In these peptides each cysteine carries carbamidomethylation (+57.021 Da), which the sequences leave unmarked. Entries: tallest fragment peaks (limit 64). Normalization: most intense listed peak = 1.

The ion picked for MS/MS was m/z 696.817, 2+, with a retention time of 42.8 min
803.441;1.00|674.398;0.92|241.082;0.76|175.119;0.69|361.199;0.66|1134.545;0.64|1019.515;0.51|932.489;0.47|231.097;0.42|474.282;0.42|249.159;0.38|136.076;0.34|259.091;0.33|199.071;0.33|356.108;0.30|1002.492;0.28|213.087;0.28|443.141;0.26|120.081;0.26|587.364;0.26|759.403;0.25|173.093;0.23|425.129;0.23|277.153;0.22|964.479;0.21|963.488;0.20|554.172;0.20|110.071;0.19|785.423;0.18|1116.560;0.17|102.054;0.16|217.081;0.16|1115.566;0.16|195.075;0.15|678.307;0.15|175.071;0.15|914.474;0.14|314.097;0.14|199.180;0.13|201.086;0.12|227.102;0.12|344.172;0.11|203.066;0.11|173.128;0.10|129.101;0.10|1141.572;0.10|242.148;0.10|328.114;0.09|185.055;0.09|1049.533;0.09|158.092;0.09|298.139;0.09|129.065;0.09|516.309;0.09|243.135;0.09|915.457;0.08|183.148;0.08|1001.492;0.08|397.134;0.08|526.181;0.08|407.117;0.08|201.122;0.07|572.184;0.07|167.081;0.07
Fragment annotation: 175.119 y1; 361.199 y2; 474.282 y3; 587.364 y4; 674.398 y5; 803.441 y6; 932.489 y7; 1019.515 y8; 1134.545 y9; 259.091 b2; 158.092 y1-17; 344.172 y2-17; 785.423 y6-18; 914.474 y7-18; 915.457 y7-17; 1002.492 y8-17; 241.082 b2-18; 356.108 b3-18; 443.141 b4-18; 572.184 b5-18; 102.054 a1; 231.097 a2; 173.128 int SL-28; 175.071 int DS-28; 185.055 int DS-18; 199.071 int SE-18; 201.122 int SL; 203.066 int DS; 217.081 int SE
Possible identities:
1. EEDSEESLLWR - 0.99
Share of listed intensity explained: 64% | Order taken from the database: none

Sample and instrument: Conditions of this sample: run type: standard. Fragmentation | HCD. The sample consists of synthetic peptides.